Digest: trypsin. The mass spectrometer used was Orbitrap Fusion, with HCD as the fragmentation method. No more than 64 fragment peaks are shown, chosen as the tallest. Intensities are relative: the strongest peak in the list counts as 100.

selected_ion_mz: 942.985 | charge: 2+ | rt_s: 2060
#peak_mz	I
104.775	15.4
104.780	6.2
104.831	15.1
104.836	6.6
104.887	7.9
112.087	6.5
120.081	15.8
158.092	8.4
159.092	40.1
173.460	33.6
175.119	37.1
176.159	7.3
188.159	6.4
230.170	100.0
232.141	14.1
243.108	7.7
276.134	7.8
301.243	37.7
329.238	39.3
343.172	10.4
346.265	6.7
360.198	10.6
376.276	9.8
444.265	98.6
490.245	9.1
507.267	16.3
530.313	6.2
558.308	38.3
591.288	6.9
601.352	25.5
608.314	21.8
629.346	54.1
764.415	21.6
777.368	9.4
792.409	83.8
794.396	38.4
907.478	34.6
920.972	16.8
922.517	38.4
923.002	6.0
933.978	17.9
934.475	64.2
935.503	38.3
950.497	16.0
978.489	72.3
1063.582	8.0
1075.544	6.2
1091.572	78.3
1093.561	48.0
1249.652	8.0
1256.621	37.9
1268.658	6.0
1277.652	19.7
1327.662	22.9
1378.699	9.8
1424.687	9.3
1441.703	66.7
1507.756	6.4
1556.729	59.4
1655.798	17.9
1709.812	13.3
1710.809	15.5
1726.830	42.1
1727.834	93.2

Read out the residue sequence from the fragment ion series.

The precursor has m/z 942.985 and charge 2+, which gives a neutral mass of 1883.955 Da.

y ions read from the C-terminal end; the starting point is water plus a proton (19.018):
y1 175.119: +156.101 = R
y2 232.141: +57.022 = G
y3 360.198: +128.057 = Q
y4 507.267: +147.069 = F
y5 608.314: +101.047 = T
y6 794.396: +186.082 = W
y7 907.478: +113.082 = L/I
y8 1093.561: +186.083 = W
y9 1256.621: +163.060 = Y
y10 1327.662: +71.041 = A
y11 1441.703: +114.041 = N
y12 1556.729: +115.026 = D
MH+ - last y ion: 328.23 = V with the terminal +229.16

b series from the N-terminal end, starting value H+ (1.007):
b1 329.238: +328.231 = V with the terminal +229.16
b2 444.265: +115.027 = D
b3 558.308: +114.043 = N
b4 629.346: +71.038 = A
b5 792.409: +163.063 = Y
b6 978.489: +186.080 = W
b7 1091.572: +113.083 = L/I
b8 1277.652: +186.080 = W
b9 1378.699: +101.047 = T

With a calculated mass of 1883.952 Da, (tmt)-VDNAYWLWTFQGR is the matched peptide. Caveat: nothing in these steps tells L from I.

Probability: 0.99
Marked peaks: {"175.12": "y1", "232.14": "y2", "360.20": "y3", "507.27": "y4", "608.31": "y5", "794.40": "y6", "907.48": "y7", "1093.56": "y8", "1256.62": "y9", "1327.66": "y10", "1441.70": "y11", "1556.73": "y12", "329.24": "b1", "444.27": "b2", "558.31": "b3", "629.35": "b4", "792.41": "b5", "978.49": "b6", "1091.57": "b7", "1277.65": "b8", "1378.70": "b9", "158.09": "y1-NH3", "343.17": "y3-NH3", "490.25": "y4-NH3", "591.29": "y5-NH3", "777.37": "y6-NH3", "1075.54": "y8-H2O", "1424.69": "y11-NH3", "1507.76": "b10-H2O", "301.24": "a1", "530.31": "a3", "601.35": "a4", "764.42": "a5", "950.50": "a6", "1063.58": "a7", "1249.65": "a8", "933.98": "prec-H2O²⁺", "934.48": "prec-NH3²⁺", "276.13": "internal-FQ", "112.09": "imm(R-NH3)", "120.08": "imm(F)", "159.09": "imm(W)", "230.17": "tag ion"}